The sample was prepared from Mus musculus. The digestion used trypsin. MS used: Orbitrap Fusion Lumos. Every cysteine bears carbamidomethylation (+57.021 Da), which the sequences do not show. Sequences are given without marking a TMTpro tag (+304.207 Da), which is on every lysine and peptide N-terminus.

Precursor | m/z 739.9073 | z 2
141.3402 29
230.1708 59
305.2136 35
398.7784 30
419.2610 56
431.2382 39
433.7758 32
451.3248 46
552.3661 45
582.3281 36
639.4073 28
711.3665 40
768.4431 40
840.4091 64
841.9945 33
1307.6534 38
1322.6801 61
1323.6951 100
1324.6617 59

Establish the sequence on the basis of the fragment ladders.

The precursor is at m/z 739.9073, its charge is 2+, and its neutral mass is 1477.800 Da.

y ions: C-terminus first, starting mass water plus a proton (19.018):
y1 451.3248: +432.3070 = K(+304.21)
y2 552.3661: +101.0413 = T
y3 639.4073: +87.0412 = S
y4 768.4431: +129.0358 = E
Intact peptide (MH+) less the final y ion: 710.36 = an unresolved gap

Here is the b series, read from the N-terminus and starting from a proton (1.007):
b1 419.2610: +418.2537 = N with the terminal +304.21
b2 582.3281: +163.0671 = Y
b3 711.3665: +129.0384 = E
b4 840.4091: +129.0426 = E
(MH+ - H2O) less the final b ion: 620.39 = an unresolved gap

Matched to NYEESTK, 1477.791 Da calc.

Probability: 99%
Ion assignments:
419.2610 b1
451.3248 y1
552.3661 y2
582.3281 b2
639.4073 y3
711.3665 b3
768.4431 y4
840.4091 b4